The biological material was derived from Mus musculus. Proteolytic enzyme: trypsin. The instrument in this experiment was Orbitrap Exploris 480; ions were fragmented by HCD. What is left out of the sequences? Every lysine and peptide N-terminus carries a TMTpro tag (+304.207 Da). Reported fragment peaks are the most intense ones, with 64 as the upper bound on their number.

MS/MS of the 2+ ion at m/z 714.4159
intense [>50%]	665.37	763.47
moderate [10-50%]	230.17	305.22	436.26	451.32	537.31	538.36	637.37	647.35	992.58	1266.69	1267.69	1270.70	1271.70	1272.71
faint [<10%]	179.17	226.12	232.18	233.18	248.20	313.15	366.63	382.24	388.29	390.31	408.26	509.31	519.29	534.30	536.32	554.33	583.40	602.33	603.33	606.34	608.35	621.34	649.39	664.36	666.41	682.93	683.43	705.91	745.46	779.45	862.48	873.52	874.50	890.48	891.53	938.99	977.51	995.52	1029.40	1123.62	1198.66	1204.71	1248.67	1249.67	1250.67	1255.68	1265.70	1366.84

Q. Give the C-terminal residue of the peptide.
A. Lysine, K.

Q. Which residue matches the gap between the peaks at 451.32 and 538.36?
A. The match is serine (S): gap 87.04, residue mass 87.03.

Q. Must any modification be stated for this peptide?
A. No modification to report.

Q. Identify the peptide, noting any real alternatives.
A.
  MTQPQSK | 99%

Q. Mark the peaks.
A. 226.12 [int. QP], 305.22 [intact tag], 313.15 [int. PQS], 382.24 [y4++], 408.26 [a1], 436.26 [b1], 451.32 [y1], 509.31 [a2], 519.29 [b2-H2O], 537.31 [b2], 538.36 [y2], 637.37 [a3], 647.35 [b3-H2O], 649.39 [y3-NH3], 665.37 [b3], 666.41 [y3], 705.91 [precursor-NH3++], 745.46 [y4-H2O], 763.47 [y4], 862.48 [a5], 873.52 [y5-H2O], 874.50 [y5-NH3], 890.48 [b5], 891.53 [y5], 977.51 [b6], 992.58 [y6]

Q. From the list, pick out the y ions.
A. y1, y2, y3, y4, y5 and y6.

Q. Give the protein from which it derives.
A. NF-kappa-B inhibitor-interacting Ras-like protein 2 (Nkiras2, Q9CR56), residues 168 to 174.

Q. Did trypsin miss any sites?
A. Missed cleavages: none.